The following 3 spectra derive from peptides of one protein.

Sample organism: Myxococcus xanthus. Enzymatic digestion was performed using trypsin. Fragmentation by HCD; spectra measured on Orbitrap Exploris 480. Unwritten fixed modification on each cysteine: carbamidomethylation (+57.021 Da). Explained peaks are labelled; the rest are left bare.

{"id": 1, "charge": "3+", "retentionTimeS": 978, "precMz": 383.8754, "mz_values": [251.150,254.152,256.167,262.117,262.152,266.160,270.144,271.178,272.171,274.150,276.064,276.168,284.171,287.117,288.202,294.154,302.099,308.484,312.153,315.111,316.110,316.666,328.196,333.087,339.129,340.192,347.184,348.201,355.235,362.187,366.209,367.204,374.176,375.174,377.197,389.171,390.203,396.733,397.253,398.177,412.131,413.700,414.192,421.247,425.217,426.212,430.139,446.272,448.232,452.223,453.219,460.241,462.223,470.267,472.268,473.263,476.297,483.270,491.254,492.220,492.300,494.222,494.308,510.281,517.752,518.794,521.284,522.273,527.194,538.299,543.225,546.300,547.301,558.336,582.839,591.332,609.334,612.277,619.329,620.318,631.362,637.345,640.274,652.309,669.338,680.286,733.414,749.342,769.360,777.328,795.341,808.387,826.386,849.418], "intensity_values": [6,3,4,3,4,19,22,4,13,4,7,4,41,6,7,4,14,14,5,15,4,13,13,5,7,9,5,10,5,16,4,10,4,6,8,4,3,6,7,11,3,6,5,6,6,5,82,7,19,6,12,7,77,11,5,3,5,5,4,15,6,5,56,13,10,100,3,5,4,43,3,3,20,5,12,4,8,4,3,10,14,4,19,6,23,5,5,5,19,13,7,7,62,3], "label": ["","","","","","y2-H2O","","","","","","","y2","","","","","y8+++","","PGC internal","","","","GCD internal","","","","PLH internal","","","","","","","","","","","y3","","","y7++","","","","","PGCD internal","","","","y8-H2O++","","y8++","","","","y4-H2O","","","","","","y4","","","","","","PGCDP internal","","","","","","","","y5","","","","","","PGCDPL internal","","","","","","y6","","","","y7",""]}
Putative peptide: LLPGCDPLHK (0.99)

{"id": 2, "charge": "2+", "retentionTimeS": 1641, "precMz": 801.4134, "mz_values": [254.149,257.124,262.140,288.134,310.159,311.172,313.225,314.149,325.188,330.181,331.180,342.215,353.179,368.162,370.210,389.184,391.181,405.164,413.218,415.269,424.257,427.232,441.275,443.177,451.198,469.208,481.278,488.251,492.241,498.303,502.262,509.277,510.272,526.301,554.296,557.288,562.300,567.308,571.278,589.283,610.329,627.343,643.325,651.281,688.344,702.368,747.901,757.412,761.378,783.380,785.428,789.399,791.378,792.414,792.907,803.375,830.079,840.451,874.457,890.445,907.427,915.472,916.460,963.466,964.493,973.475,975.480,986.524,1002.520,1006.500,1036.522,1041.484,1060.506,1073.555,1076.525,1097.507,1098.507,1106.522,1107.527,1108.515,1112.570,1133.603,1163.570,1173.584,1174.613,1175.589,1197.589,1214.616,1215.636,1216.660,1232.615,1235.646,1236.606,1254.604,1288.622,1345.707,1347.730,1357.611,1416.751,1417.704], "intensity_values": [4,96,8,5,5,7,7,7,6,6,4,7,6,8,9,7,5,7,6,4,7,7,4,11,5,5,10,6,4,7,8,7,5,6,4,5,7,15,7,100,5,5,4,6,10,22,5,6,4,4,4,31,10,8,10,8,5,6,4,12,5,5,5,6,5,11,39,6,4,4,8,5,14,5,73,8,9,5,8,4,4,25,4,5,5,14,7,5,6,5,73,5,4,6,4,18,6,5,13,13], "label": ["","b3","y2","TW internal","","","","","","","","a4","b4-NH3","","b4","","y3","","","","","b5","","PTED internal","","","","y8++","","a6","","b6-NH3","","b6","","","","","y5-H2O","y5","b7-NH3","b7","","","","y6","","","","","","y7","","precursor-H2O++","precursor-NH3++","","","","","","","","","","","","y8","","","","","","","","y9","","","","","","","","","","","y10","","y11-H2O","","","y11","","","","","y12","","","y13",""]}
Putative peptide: GQALGVTWSLPTEDK (0.99)

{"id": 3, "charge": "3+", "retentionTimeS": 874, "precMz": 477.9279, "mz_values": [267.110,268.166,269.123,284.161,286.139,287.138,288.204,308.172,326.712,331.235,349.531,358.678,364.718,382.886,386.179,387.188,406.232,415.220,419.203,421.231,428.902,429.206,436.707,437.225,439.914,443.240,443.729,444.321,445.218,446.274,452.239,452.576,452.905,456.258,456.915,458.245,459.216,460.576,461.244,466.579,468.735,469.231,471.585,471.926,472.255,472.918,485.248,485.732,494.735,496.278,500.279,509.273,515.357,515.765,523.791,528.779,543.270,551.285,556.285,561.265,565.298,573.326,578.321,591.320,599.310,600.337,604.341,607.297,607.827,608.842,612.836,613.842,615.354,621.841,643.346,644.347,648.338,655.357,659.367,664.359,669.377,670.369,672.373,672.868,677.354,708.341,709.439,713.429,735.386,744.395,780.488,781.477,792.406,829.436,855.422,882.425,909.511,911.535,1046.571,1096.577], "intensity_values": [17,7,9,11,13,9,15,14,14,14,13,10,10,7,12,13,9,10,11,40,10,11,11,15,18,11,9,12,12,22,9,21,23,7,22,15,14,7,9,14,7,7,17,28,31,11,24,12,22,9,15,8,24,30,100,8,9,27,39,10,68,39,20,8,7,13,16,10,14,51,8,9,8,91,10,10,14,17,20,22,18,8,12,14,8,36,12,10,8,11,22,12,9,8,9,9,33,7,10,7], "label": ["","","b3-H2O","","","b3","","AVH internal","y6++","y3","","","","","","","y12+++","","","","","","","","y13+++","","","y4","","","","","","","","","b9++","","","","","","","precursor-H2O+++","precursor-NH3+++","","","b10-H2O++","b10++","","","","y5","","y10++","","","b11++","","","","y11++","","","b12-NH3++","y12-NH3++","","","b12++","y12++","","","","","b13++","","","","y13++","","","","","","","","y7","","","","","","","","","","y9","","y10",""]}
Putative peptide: NTAVHEAGHALLAK (0.99)

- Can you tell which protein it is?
  ATP-dependent zinc metalloprotease FtsH (ftsH, Q1D491).

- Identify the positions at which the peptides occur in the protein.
  NTAVHEAGHALLAK (413-426), LLPGCDPLHK (427-436), GQALGVTWSLPTEDK (443-457).

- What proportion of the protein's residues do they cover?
  6%, that is 39 of 638 residues.